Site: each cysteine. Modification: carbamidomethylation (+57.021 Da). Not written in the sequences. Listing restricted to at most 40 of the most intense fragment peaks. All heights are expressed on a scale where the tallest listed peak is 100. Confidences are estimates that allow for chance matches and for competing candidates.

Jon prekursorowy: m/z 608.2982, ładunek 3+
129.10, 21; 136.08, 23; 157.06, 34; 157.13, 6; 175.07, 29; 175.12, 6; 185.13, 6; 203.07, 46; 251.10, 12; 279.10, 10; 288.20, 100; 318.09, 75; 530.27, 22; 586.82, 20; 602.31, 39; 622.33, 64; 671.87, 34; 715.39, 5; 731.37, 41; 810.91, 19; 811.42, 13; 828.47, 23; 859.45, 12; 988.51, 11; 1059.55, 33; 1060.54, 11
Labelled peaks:
288.20 → y2
318.09 → b3
622.33 → y11++
203.07 → b2
731.37 → y6
602.31 → prec-H2O+++
671.87 → y12++
1059.55 → y9
175.07 → a2
136.08 → imm. Y
530.27 → y9++
586.82 → y10++
810.91 → y14++
251.10 → int DY-CO
859.45 → y7
988.51 → y8
279.10 → int DY
185.13 → int AI
175.12 → y1
157.13 → int AI-CO
Suggested sequence: SDDYVAIAEKAEQDLR, 99%
Modified residues: none; Calculated mass: 1821.8745 Da; Error: -0.9 ppm; Intensity explained: 85%; Taxon: Pseudomonas putida

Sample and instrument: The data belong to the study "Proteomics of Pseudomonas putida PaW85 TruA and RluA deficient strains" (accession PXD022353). The sample derives from Pseudomonas putida KT2440. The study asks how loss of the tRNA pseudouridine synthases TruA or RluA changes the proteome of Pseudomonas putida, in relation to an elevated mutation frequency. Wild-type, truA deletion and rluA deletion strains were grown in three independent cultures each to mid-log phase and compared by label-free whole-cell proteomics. Conditions of this sample: strain: PaW85 (KT2440 isogenic); material: whole cells; genotype: rluA deletion; medium: M9 glucose + casamino acids; time: mid-log phase. The digesting enzyme was trypsin. These spectra were measured on LTQ Orbitrap XL.